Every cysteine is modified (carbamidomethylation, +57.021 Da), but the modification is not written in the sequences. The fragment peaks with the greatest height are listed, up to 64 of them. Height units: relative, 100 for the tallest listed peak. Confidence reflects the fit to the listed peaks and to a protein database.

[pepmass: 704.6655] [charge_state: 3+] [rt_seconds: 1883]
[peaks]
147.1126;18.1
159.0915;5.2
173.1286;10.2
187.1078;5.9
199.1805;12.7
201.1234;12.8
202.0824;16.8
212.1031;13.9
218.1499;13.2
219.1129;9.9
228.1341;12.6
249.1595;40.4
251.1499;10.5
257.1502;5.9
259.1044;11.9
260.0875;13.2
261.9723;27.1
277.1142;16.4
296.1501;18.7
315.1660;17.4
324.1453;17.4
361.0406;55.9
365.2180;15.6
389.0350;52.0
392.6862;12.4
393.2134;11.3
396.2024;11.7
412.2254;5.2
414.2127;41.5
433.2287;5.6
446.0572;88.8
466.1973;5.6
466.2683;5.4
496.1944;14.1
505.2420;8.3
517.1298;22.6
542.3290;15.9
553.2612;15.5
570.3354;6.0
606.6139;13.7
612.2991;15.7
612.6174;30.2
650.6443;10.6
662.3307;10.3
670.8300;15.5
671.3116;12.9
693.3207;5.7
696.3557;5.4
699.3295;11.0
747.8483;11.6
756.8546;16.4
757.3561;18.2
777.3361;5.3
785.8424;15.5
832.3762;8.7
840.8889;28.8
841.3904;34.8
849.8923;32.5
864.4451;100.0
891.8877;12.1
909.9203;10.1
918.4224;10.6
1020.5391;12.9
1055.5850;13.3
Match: unidentified

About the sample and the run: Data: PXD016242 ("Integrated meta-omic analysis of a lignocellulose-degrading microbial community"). Digestion was done with trypsin. Instrument used: Q Exactive. Fragmentation used: HCD.